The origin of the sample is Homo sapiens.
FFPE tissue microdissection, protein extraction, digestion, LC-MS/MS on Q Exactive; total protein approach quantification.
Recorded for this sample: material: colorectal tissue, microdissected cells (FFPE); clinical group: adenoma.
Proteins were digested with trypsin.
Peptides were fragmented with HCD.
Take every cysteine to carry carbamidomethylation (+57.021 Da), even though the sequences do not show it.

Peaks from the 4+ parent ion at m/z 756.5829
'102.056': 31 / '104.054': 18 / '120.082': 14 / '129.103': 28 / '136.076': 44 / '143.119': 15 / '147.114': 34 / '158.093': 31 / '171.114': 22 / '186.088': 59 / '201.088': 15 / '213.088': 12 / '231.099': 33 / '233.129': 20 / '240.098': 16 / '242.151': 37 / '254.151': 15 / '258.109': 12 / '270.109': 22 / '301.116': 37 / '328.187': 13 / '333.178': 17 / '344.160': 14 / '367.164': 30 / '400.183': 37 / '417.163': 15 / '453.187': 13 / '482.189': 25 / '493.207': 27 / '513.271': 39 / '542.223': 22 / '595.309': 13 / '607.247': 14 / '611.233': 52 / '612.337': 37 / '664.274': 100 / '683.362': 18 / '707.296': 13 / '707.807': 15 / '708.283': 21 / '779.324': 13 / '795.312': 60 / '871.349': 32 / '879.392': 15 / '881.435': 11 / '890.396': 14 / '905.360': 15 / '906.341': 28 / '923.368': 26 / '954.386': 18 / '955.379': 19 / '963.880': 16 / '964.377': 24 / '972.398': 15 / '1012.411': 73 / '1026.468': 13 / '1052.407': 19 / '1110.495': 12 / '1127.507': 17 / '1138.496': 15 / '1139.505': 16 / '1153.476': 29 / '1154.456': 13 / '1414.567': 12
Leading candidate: NADVLVAESTPPGN[Deamidated]DEPYTEQMGNCGEK
Estimated probability: 99%
Lower-ranked matches: -
Monoisotopic mass: 3022.2808 Da
Mass error: +7.2 ppm
Share of listed intensity explained: 76%
Protein: Calcium-activated chloride channel regulator 1 (CLCA1, A8K7I4)
Neutral mass: 3022.302 Da
Fragment ions:
ion	m/z
immonium E	102.06
immonium M	104.05
y1-H2O	129.10
immonium Y	136.08
internal-VA-CO	143.12
y1	147.11
a2	158.09
internal-VA	171.11
b2	186.09
internal-AE	201.09
internal-TE-H2O	213.09
internal-TE	231.10
internal-EQ-H2O	240.10
internal-EQ	258.11
internal-PGN[Deamidated]	270.11
b3	301.12
internal-DVL	328.19
y3	333.18
internal-PPGN[Deamidated]	367.16
b4	400.18
y8-H2O++	453.19
internal-PPGN[Deamidated]D	482.19
y4	493.21
b5	513.27
b6-NH3	595.31
y5	607.25
internal-PPGN[Deamidated]DE	611.23
b6	612.34
y6	664.27
b7	683.36
y12++	707.30
y7	795.31
b9-H2O	881.44
y8-H2O	905.36
y8-NH3	906.34
y8	923.37
y17-NH3++	955.38
y17++	963.88
y17++ iso1	964.38
y18++	1012.41
y9	1052.41
y10	1153.48